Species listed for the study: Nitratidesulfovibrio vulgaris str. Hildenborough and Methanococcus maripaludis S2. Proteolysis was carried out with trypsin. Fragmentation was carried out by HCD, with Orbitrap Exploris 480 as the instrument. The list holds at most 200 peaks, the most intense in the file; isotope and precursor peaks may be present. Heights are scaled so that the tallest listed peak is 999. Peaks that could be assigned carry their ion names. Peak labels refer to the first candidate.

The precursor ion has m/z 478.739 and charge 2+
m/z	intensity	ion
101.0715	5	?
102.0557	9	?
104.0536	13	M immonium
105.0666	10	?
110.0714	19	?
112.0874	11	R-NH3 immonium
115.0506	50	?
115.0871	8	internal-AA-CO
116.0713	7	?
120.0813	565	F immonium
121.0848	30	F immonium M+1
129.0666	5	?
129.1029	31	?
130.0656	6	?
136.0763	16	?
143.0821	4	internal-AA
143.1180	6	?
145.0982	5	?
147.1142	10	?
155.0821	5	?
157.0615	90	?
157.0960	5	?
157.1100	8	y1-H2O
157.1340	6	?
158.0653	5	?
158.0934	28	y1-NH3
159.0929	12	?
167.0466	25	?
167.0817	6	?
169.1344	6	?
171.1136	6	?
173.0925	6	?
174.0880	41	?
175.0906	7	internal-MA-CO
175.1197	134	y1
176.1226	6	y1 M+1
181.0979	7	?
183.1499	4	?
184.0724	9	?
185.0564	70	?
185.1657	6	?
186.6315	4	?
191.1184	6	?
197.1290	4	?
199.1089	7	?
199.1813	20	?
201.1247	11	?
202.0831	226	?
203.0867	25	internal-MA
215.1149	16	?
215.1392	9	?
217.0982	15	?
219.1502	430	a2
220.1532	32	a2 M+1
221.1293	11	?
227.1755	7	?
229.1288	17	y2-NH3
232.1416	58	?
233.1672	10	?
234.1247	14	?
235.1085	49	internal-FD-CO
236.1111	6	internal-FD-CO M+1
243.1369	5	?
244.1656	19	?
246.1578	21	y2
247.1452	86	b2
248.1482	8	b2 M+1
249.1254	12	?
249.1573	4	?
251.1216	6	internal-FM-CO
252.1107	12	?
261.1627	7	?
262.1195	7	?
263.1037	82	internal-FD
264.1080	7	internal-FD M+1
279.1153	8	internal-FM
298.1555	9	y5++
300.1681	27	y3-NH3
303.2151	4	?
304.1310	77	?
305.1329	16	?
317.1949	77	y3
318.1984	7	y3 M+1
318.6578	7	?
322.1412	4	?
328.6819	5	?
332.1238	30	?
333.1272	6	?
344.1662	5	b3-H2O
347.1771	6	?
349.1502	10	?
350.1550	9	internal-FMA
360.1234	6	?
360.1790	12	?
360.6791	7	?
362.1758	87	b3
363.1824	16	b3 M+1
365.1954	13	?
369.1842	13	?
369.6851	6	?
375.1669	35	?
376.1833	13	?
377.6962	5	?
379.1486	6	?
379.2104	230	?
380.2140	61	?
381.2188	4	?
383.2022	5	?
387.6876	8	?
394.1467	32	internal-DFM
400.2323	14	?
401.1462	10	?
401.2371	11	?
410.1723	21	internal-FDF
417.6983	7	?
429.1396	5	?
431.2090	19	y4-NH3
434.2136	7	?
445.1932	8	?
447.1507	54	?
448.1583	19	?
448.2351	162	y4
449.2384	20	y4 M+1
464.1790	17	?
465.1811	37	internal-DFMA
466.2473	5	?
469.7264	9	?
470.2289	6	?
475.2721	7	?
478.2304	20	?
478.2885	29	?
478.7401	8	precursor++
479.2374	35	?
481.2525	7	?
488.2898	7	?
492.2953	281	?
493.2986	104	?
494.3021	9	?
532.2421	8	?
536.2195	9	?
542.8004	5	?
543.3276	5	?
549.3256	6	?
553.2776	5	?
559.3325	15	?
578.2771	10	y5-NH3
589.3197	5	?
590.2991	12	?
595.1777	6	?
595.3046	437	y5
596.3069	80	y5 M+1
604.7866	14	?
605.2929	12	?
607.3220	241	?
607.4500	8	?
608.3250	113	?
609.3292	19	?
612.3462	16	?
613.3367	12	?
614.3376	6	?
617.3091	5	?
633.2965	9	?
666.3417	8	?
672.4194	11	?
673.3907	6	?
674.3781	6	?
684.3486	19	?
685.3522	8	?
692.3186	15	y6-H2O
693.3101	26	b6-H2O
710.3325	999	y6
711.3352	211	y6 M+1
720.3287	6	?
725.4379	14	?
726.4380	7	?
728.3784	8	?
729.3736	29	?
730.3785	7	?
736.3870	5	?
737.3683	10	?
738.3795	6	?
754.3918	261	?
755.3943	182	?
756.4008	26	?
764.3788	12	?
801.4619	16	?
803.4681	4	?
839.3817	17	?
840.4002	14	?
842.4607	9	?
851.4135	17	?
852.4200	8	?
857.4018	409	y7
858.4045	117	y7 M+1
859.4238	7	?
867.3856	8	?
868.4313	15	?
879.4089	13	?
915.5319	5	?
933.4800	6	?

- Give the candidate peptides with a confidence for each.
  VFDFMAAR, almost certain
Likely interfering peptide: SNFDIFGR, 2+, precursor 478.24. Ions: b2 = 202.0831 | y2 = 232.1416 | b3 = 349.1502 | y3 = 379.2104 | b4 = 464.1790 | y4 = 492.2953 | y5 = 607.3220 | y6 = 754.3918 | y7 = 868.4313